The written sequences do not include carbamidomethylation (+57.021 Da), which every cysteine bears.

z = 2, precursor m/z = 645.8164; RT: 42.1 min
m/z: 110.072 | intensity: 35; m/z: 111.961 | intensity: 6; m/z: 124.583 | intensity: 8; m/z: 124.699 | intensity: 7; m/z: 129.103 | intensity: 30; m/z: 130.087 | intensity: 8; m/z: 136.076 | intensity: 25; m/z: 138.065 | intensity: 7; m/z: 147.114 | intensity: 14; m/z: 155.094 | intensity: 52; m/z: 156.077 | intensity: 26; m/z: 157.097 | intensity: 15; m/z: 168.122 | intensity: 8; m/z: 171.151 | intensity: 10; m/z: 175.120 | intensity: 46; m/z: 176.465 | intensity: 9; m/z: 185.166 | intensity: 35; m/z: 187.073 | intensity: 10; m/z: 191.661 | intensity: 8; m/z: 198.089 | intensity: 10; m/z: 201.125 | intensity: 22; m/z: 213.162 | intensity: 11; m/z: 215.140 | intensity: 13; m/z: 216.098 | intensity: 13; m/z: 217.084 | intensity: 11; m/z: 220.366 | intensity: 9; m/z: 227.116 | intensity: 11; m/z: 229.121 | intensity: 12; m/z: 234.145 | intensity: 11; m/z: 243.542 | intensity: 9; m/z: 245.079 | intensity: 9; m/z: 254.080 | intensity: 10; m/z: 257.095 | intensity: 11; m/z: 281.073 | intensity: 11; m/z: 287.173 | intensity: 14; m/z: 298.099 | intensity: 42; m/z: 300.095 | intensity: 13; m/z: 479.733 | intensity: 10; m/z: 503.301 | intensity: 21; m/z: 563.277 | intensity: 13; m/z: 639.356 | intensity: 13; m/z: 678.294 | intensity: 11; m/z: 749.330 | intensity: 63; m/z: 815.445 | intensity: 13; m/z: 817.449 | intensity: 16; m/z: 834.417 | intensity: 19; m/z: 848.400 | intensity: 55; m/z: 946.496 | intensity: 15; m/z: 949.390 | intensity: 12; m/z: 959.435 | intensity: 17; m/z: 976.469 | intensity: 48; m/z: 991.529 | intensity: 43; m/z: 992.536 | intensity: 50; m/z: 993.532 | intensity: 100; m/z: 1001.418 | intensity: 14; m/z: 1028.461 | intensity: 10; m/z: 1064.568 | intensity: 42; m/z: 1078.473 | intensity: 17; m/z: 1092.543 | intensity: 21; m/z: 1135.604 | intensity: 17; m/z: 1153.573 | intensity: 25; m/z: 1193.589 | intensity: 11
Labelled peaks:
  175.12 y1+ +R
  678.29 y5+
  749.33 y6+ +A
  848.40 y7+ +V
  976.47 y8+ +Q
  216.10 b3+ +ASG
  959.44 y8-NH3+
  479.73 y8-H2O++
  198.09 b3-H2O+
First choice: ASGVQVADEVCR - confident, 99%
Monoisotopic mass: 1289.6034 Da; Precursor mass error: +11.5 ppm; Cleavages seen: 6 of 11; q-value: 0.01; Species: Homo sapiens; Residues the ladder does not order: A1-G3, D8-C11

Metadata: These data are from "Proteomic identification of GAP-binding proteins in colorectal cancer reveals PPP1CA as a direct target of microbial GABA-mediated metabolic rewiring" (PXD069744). Taxon: Homo sapiens. Recorded for this sample: strain: RKO; material: cell lysate; health: colorectal cancer; treatment: vehicle (DMSO). Protease for the digest: trypsin. Fragmentation was carried out by HCD, with Orbitrap Fusion Lumos as the instrument.